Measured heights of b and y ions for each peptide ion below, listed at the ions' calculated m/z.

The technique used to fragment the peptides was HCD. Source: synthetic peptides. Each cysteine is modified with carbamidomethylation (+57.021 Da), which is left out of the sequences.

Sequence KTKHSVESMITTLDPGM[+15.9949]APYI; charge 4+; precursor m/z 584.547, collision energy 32
132.102 100 y1
230.150 3 b2
295.165 16 y2
392.218 25 y3
449.243 4 b8++
463.255 7 y4
514.763 47 b9++
571.305 43 b10++
582.336 16 b5
621.829 28 b11++
672.353 29 b12++
728.895 6 b13++
764.365 25 y7
786.409 26 b14++
810.447 6 b7
863.446 14 b16++
1028.519 8 b9
1141.603 5 b10

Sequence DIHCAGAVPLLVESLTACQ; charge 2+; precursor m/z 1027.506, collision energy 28
147.076 72 y1
229.118 14 b2
307.107 69 y2
378.144 19 y3
479.192 14 y4
574.300 37 b11++
623.834 15 b12++
725.304 26 b7
824.372 100 b8
1147.593 25 b11
1230.640 28 y11
1246.661 15 b12

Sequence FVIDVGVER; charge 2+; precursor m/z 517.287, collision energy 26
175.119 2 y1
247.144 43 b2
280.164 1 y5++
304.162 1 y2
360.228 2 b3
394.219 4 y7++
403.230 2 y3
443.753 1 y8++
460.251 22 y4
475.255 5 b4
559.320 22 y5
574.324 1 b5
631.345 1 b6
674.347 40 y6
730.413 1 b7
787.431 100 y7
886.499 5 y8

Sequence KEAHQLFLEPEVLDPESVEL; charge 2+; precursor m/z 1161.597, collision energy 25
261.145 1 y2
329.182 1 b3
466.241 6 b4
594.299 6 b5
673.340 90 y6
707.383 12 b6
711.375 3 b12++
767.917 2 b13++
788.367 15 y7
825.430 15 b14++
854.452 11 b7
873.957 3 b15++
901.451 7 y8
938.478 20 b16++
967.536 21 b8
981.994 20 b17++
1000.520 3 y9
1031.528 46 b18++
1096.050 62 b19++
1096.579 100 b9
1129.562 3 y10
1226.615 30 y11
1322.674 3 b11
1355.658 6 y12
1421.742 6 b12
1534.826 5 b13
1649.853 6 b14

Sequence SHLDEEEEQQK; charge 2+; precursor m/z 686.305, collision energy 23
147.113 8 y1
225.098 100 b2
275.171 8 y2
338.182 51 b3
403.230 8 y3
453.209 15 b4
532.273 9 y4
549.223 2 b9++
582.252 12 b5
613.252 3 b10++
642.789 24 y10++
661.315 10 y5
711.294 10 b6
790.358 11 y6
840.337 11 b7
919.400 17 y7
969.380 12 b8
1034.427 53 y8
1097.438 9 b9
1147.511 88 y9
1225.497 9 b10

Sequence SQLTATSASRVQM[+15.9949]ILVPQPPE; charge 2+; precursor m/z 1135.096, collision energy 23
245.113 5 y2
342.166 100 y3
470.225 1 y4
567.277 42 y5
666.346 7 y6
689.343 3 b13++
689.346 3 b7
745.885 4 b14++
779.430 1 y7
802.427 3 b15++
851.961 3 b16++
964.517 1 b18++
1003.517 1 b10
1013.044 1 b19++
1102.585 1 b11
1230.644 1 b12
1377.679 1 b13
1490.763 1 b14
1603.847 5 b15
1702.916 39 b16
1768.926 1 y16
1928.027 9 b18

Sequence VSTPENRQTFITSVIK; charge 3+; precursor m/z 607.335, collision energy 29
147.113 11 y1
187.108 11 b2
260.197 10 y2
288.155 1 b3
330.718 1 y6++
359.265 2 y3
404.252 1 y7++
446.297 3 y4
547.345 10 y5
580.788 1 b10++
596.856 1 y10++
637.330 2 b11++
653.878 11 y11++
660.429 7 y6
687.854 1 b12++
718.399 12 y12++
766.925 100 y13++
784.395 1 b7
807.497 4 y7
817.449 28 y14++
860.965 37 y15++
908.545 1 y8
1036.604 1 y9
1273.654 2 b11
1374.701 1 b12
1461.733 1 b13